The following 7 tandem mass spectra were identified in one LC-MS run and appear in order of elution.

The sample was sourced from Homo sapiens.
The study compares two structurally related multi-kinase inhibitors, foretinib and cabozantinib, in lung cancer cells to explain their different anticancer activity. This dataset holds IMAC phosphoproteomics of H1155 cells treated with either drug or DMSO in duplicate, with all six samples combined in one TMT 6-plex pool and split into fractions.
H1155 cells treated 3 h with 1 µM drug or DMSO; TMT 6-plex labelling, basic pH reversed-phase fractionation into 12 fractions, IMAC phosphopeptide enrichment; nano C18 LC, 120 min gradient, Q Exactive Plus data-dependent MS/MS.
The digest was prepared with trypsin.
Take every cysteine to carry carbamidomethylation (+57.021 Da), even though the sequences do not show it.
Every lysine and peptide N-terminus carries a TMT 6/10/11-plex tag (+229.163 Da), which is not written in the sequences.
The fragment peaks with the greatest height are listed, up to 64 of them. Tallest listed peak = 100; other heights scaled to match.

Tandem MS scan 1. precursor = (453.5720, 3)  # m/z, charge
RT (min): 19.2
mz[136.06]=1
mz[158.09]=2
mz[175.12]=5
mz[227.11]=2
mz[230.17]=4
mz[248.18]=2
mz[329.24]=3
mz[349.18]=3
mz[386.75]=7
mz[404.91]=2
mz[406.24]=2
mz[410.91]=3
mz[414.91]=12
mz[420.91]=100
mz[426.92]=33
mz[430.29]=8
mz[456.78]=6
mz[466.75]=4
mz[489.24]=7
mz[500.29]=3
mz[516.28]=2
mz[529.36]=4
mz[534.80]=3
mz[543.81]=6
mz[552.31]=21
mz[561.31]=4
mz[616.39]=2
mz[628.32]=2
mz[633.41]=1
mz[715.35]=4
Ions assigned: y1-NH3 (158.09) | y1 (175.12) | cleaved tag (230.17) | b1 (329.24) | y3 (349.18) | b5++ (386.75) | parent-H3PO4+++ (420.91) | b2 (430.29) | b7-H3PO4++ (456.78) | y9-H3PO4++ (466.75) | y5-H3PO4 (489.24) | b8-H3PO4++ (500.29) | b3 (529.36) | b9-H3PO4++ (543.81) | b4 (616.39)
Rank 1: VTVSRAS(ph)SSR
Confidence in the match: highly likely
PTMs: phosphorylation on S7
Calculated monoisotopic mass: 1357.6918 Da
Matched intensity: 63%
Species: Homo sapiens

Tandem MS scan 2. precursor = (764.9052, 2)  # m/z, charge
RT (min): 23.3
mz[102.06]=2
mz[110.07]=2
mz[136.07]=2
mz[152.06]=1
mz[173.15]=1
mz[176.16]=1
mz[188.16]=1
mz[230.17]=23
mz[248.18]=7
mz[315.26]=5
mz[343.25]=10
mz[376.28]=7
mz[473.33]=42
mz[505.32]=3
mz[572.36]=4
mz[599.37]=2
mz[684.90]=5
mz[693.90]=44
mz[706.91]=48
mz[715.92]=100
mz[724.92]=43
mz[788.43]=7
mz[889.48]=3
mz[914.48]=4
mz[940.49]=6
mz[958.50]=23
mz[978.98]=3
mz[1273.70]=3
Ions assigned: imm(E) (102.06) | cleaved tag (230.17) | a1 (315.26) | b1 (343.25) | y1 (376.28) | y2 (473.33) | b3 (572.36) | parent-H3PO4++ (715.92) | b5 (788.43) | b6 (889.48) | b7-H3PO4 (958.50)
Rank 1: IQTSETS(ph)PK
Confidence in the match: almost certain
PTMs: phosphorylation on S7
Calculated monoisotopic mass: 1527.7951 Da
Matched intensity: 56%
Species: Homo sapiens

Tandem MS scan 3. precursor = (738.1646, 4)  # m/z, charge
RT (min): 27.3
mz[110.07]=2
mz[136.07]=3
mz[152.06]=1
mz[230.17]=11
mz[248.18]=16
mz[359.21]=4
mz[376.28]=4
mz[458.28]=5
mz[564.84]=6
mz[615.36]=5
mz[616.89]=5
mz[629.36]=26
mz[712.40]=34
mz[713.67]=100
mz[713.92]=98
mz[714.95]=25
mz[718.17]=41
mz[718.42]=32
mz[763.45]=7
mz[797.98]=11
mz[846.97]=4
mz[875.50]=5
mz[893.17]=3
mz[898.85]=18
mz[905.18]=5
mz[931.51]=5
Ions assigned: cleaved tag (230.17) | b1 (359.21) | y1 (376.28) | b2 (458.28) | b6++ (564.84) | y7++ (616.89) | b7++ (629.36) | b9-H3PO4++ (712.40) | parent-H3PO4++++ (713.67) | parent-H3PO4++++ M+1 (713.92) | y9++ (714.95) | y11-H3PO4++ (797.98) | y11++ (846.97) | y6 (875.50)
Rank 1: EVPSKEEPS(ph)PVKAEVAEK
Confidence in the match: highly likely
PTMs: phosphorylation on S9
Calculated monoisotopic mass: 2948.6283 Da
Matched intensity: 71%
Species: Homo sapiens

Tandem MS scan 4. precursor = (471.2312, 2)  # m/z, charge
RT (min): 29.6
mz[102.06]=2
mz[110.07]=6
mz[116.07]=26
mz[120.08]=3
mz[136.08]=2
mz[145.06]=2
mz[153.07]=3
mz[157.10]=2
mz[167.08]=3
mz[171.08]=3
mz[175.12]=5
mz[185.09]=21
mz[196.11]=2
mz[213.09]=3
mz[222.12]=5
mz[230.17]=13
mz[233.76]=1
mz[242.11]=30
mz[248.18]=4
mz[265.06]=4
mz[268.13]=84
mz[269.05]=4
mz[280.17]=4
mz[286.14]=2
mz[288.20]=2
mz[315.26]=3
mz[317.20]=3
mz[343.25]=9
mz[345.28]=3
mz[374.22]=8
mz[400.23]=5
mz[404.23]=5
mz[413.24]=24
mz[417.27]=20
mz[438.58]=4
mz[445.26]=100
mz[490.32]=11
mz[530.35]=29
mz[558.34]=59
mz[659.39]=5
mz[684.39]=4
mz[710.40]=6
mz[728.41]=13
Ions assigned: y1 (116.07) | y2-H3PO4 (185.09) | cleaved tag (230.17) | y2-H2O (265.06) | int(TS(ph)) (269.05) | y3-H3PO4 (286.14) | b1 (317.20) | b2 (374.22) | a3 (417.27) | b3 (445.26) | a4 (530.35) | b4 (558.34) | b5 (659.39) | b6-H3PO4 (728.41)
Rank 1: SGAITS(ph)P
Confidence in the match: almost certain
PTMs: phosphorylation on S6
Calculated monoisotopic mass: 940.4470 Da
Matched intensity: 56%
Species: Homo sapiens

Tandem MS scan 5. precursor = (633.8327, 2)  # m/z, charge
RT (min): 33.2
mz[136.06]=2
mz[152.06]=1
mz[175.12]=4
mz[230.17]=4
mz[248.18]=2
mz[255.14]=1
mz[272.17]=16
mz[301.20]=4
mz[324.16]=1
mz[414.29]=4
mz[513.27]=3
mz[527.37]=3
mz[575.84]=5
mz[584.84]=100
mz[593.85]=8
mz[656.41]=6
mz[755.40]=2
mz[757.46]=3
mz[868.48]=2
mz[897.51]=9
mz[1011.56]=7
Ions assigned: y1 (175.12) | cleaved tag (230.17) | y2-NH3 (255.14) | y2 (272.17) | b1 (301.20) | b2 (414.29) | y5-H3PO4 (513.27) | b3 (527.37) | parent-H3PO4++ (584.84) | b4 (656.41) | y7-H3PO4 (755.40) | b5 (757.46) | y8-H3PO4 (868.48) | b7-H3PO4 (897.51)
Rank 1: ALLETAS(ph)PR
Confidence in the match: almost certain
PTMs: phosphorylation on S7
Calculated monoisotopic mass: 1265.6584 Da
Matched intensity: 86%
Species: Homo sapiens

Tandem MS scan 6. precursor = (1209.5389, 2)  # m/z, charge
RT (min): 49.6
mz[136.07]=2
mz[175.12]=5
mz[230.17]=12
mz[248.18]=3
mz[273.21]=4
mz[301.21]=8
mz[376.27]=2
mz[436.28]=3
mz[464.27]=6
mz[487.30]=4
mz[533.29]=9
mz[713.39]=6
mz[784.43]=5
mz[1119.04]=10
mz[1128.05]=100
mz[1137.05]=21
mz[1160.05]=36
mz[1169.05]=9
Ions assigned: imm(Y) (136.07) | y1 (175.12) | cleaved tag (230.17) | a1 (273.21) | b1 (301.21) | a2 (436.28) | b2 (464.27) | y4 (487.30) | b3-H3PO4 (533.29) | y6 (713.39) | y7 (784.43)
Rank 1: AYS(ph)FCGTVEYM(ox)APEVVNR
Confidence in the match: highly likely
PTMs: phosphorylation on S3 and oxidation on M11
Calculated monoisotopic mass: 2417.0636 Da
Matched intensity: 26%

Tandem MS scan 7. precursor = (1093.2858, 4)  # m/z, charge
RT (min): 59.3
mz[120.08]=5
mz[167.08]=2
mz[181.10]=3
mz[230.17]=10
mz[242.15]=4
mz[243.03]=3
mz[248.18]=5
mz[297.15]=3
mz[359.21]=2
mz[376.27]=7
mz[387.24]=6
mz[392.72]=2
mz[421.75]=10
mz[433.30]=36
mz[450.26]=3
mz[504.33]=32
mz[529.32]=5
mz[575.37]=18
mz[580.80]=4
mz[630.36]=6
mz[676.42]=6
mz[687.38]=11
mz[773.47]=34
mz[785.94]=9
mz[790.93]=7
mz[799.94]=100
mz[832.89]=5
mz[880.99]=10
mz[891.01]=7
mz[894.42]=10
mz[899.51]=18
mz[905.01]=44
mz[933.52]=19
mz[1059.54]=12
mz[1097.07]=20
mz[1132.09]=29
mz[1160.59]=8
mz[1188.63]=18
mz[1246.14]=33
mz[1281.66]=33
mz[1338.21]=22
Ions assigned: imm(F) (120.08) | cleaved tag (230.17) | b1 (359.21) | y1 (376.27) | y6++ (387.24) | y7-H3PO4++ (421.75) | y2 (433.30) | y8-H3PO4++ (450.26) | y3 (504.33) | b3 (529.32) | y4 (575.37) | y10-H3PO4++ (580.80) | b4 (630.36) | y5 (676.42) | b5 (687.38) | y6 (773.47) | b12-H2O++ (790.93) | b12++ (799.94) | y8-H3PO4 (899.51) | b14++ (905.01) | b15++ (933.52) | y9-H3PO4 (1059.54) | b18++ (1097.07) | y10-H3PO4 (1160.59)
Rank 1: EGITGPPADSSKPIGPDDAIDALSSDFTCGS(ph)PTAAGK
Confidence in the match: almost certain
PTMs: phosphorylation on S31
Calculated monoisotopic mass: 4369.1281 Da
Matched intensity: 68%
Species: Homo sapiens